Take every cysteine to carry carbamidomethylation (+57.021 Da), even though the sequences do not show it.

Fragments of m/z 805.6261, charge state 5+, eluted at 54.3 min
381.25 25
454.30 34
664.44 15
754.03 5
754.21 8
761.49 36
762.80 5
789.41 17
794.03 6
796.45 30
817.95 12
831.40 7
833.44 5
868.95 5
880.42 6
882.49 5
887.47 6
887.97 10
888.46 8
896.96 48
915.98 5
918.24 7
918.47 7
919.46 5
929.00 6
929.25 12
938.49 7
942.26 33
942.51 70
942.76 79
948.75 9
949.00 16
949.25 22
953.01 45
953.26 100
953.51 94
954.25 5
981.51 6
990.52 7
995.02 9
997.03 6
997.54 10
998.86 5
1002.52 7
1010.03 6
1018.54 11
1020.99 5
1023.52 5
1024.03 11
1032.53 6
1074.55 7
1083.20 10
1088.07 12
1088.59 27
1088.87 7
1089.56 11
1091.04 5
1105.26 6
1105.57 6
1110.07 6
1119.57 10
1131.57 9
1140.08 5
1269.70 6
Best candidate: SQPPRVPQASPRPYSSGPVGSEK[Carbamyl]PPKGSSYNPPLPPLK (doubtful, 20%) or SQPPRVPQASPRPYSSGPVGSEKPPK[Carbamyl]GSSYNPPLPPLK (doubtful, 10%) or other (leaning, 70%)
Localization is not certain.
Neutral mass: 4023.094 Da
What each peak is, assuming the first:
- 454.30: y4
- 664.44: y6
- 761.49: y7
- 381.25: y7++
- 1269.70: y12
- 796.45: y15++
- 1018.54: y19++
- 896.96: b17++
- 995.02: b19++
- 1023.52: b20++
- 1131.57: b22++
- 981.51: y18-NH3++
- 1010.03: y19-NH3++
- 888.46: b17-NH3++

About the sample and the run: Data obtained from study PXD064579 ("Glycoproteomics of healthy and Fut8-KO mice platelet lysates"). The sample comes from Mus musculus. Conditions of this sample: material: platelet lysate; extract: HILIC glycopeptide enrichment of tryptic peptides. Proteins were cut into peptides with trypsin. The instrument was Orbitrap Exploris 480, and the fragmentation method was HCD.